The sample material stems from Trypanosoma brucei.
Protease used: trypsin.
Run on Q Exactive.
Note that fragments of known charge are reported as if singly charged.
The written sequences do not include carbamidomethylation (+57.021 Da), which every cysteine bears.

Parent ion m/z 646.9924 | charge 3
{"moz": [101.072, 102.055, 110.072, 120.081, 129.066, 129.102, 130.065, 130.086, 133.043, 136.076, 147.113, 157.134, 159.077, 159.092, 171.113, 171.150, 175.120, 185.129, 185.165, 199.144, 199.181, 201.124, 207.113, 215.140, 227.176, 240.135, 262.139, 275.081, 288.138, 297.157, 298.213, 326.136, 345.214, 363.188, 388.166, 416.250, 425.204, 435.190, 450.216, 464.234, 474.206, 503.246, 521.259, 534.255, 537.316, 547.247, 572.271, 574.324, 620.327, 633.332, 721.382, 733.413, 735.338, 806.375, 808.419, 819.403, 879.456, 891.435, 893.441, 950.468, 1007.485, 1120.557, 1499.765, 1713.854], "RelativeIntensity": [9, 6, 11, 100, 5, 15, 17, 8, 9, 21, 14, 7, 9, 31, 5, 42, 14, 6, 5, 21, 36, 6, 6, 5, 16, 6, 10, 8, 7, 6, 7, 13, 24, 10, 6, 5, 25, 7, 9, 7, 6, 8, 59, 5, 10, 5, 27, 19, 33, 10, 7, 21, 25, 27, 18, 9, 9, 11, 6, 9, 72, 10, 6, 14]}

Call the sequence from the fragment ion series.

The precursor ion (m/z 646.9924, charge 3+) has a neutral mass of 1937.955 Da.

y series from the C-terminal end, starting value H2O + H+ (19.018):
y1 147.113: +128.095 = K
y2 262.139: +115.026 = D
y3 363.188: +101.049 = T
y4 464.234: +101.046 = T
y5 521.259: +57.025 = G
y6 620.327: +99.068 = V
y7 733.413: +113.086 = L/I
y8 893.441: +160.028 = C(+57.02)
y9 950.468: +57.027 = G
y10 1007.485: +57.017 = G
y11 1120.557: +113.072 = L/I
From the final y ion to the full peptide (MH+): 818.41 = unidentified residues

In the b series, reading runs from the N-terminus and begins at a proton (1.007):
b2 199.144: +198.137 = perhaps V + V
b(n) 633.332: +434.188 = unidentified residues
b(n) 819.403: +186.071 = W

These steps get as far as {198.137}{434.188}WLGGCLVGTTDK, leaving the gaps open. Leu and Ile weigh the same, so both are written L.

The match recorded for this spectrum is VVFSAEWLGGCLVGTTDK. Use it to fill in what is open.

VV accounts for the 198.137 gap (calc. 198.137).
FSAE accounts for the 434.188 gap (calc. 434.180).
The whole peptide comes to 1937.956 Da, against 1937.955 measured.

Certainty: near certain
Identified fragments: 102.055 (immonium E), 120.081 (immonium F), 129.102 (y1-18), 130.086 (y1-17), 133.043 (immonium C(cam)), 147.113 (y1), 159.077 (internal-SA), 159.092 (immonium W), 171.113 (internal-LG), 171.150 (a2), 199.144 (b2), 262.139 (y2), 275.081 (internal-GGC), 363.188 (y3), 388.166 (internal-LGGC), 435.190 (internal-FSAE), 464.234 (y4), 503.246 (y5-18), 521.259 (y5), 620.327 (y6), 633.332 (b6), 733.413 (y7), 819.403 (b7), 893.441 (y8), 950.468 (y9), 1007.485 (y10), 1120.557 (y11)